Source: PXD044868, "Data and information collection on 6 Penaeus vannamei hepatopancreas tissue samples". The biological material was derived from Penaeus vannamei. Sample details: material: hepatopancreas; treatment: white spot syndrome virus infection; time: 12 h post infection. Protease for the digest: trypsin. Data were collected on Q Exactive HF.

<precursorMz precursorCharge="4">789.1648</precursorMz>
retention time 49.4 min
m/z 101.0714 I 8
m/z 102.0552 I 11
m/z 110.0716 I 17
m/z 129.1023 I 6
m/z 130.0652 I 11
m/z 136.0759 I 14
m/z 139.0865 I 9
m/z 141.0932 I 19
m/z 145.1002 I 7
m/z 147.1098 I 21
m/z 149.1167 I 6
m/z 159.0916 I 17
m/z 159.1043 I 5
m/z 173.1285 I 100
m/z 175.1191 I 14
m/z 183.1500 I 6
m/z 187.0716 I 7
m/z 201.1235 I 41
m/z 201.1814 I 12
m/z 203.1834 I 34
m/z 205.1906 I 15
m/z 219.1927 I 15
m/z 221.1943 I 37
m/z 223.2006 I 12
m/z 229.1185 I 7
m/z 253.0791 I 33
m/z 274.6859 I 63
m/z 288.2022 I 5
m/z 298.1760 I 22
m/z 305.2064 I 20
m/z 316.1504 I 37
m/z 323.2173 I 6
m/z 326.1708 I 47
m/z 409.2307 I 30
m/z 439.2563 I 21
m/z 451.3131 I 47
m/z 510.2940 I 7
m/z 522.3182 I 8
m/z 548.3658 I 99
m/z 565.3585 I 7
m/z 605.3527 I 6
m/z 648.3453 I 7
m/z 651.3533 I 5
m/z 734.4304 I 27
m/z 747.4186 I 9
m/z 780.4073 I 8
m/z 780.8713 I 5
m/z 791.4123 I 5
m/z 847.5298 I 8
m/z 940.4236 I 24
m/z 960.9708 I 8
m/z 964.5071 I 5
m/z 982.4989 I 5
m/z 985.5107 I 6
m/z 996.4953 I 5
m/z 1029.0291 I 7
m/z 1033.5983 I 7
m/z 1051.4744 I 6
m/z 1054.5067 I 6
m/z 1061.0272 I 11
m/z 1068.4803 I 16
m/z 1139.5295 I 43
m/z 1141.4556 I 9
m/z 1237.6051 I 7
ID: TVDLGDK(+304.21)GEIIM(+15.99)DHFEWLGEPK(+304.21) - high; or TVDLGDK(+304.21)GEIIMDH(+15.99)FEWLGEPK(+304.21) - very low
The site of the modification is ambiguous.
PTMs: an iTRAQ 8-plex tag on K7, oxidation on M12 and an iTRAQ 8-plex tag on K22
Chemical formula: C128[13C]14H221N33[15N]2O43S
Monoisotopic mass: 3152.6314 Da
Intensity explained: 44%
Cleavages seen: 9 of 21
From protein: Endoribonuclease-like protein (C7M84_000958, A0A423TV46)
Protein positions: 274-295
Peak annotations, taking the likeliest candidate: 451.3131 (y1); 548.3658 (y2); 274.6859 (y2++); 734.4304 (y4); 847.5298 (y5); 201.1235 (b2); 316.1504 (b3); 1033.5983 (b7); 996.4953 (b15++); 1061.0272 (b16++); 173.1285 (a2); 187.0716 (internal GE); 229.1185 (internal DL); 605.3527 (internal GDK(+304.21)); 102.0552 (E immonium); 110.0716 (H immonium); 159.0916 (W immonium)